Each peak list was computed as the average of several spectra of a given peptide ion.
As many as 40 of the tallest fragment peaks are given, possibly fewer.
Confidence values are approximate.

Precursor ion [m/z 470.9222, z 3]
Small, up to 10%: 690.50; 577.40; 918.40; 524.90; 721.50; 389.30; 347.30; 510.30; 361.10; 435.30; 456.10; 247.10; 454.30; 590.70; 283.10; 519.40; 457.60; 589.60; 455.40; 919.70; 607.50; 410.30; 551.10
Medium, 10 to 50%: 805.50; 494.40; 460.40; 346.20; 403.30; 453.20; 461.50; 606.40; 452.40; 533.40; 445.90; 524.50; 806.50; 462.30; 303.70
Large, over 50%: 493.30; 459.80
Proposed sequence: AHGNIAQLVVC[Carbamidomethyl]TK
Certainty: probable, 90%
Modified residues: carbamidomethylation on C11
Formula: C60H103N19O18S
Share of listed intensity explained: 60%
Bonds covered: 3 of 12
Protein match: 60S ribosomal export protein nmd3 (nmd3, Q09817)
Residues whose order the peaks leave open: A1-I5, A6-L8, V10-K13
Assigned peaks: b5 at 493.30, y8++ at 459.80, b8 at 805.50, b5 M+1 at 494.40, b8++ at 403.30, b9++ at 453.20, y5 at 606.40, b8 M+1 at 806.50, y5++ at 303.70, y8 at 918.40, y5 M+1 at 607.50

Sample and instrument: Sample species: Schizosaccharomyces pombe. Fragmentation = CID. Expect fragment mass errors of up to 0.5 m/z.